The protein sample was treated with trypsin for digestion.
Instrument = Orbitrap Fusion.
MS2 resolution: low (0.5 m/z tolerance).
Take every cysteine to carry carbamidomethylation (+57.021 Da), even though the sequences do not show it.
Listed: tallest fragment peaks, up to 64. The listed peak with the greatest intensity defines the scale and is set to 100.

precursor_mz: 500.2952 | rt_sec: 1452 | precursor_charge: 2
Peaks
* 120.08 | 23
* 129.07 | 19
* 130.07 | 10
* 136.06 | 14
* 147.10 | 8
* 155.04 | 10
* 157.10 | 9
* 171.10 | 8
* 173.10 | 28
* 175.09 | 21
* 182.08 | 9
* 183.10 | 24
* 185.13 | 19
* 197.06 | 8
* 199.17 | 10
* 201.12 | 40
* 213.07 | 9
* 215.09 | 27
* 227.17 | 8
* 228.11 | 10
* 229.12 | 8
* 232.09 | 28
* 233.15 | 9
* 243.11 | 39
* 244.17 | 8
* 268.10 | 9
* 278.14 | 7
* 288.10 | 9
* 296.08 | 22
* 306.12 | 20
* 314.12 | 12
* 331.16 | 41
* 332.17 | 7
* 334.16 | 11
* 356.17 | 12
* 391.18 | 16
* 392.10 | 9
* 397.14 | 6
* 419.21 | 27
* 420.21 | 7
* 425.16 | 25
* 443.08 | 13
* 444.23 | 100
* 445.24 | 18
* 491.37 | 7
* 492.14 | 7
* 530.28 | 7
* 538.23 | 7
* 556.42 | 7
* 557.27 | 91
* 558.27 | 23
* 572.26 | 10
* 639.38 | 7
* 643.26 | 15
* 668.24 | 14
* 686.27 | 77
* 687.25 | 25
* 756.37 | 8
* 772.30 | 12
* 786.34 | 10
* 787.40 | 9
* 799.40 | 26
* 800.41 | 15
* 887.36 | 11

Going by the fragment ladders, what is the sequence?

The precursor's neutral mass is 998.576 Da, given m/z 500.2952 and charge 2+.

The y ladder begins at 19.018 (water plus a proton) and is read from the C-terminus:
y1 175.09: +156.07 = R
y2 232.09: +57.00 = G
y3 331.16: +99.07 = V
y4 444.23: +113.07 = L/I
y5 557.27: +113.04 = L/I
y6 686.27: +129.00 = E
y7 799.40: +113.13 = L/I
Mass difference, last y ion to MH+: 200.18 = a mass that would fit A + E, or L/I + S, or T + V

The b ladder begins at 1.007 (a proton) and is read from the N-terminus:
b2 201.12: +200.11 = a mass that would fit A + E, or L/I + S, or T + V
b3 314.12: +113.00 = L/I
b4 443.08: +128.96 = E
b5 556.42: +113.34 = L/I

Result: <200.11>LELLVGR, incomplete where a mass is shown. L is written for L/I.

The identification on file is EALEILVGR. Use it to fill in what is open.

200.11: EA, 200.080 by calculation
The peptide's calculated mass is 998.576 Da.

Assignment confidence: 0.99
Annotated peaks: y4 444.23 | y5 557.27 | y6 686.27 | y3 331.16 | b2 201.12 | a2 173.10 | y2 232.09 | y2-NH3 215.09 | y7 799.40 | b4-H2O 425.16 | y6 isotope 687.25 | b2-H2O 183.10 | y5 isotope 558.27 | b3-H2O 296.08 | y1 175.09 | y4 isotope 445.24 | y7 isotope 800.41 | b4 443.08 | b3 314.12 | y1-H2O 157.10 | b5-H2O 538.23 | b5 556.42 | p-H2O^2+ 491.37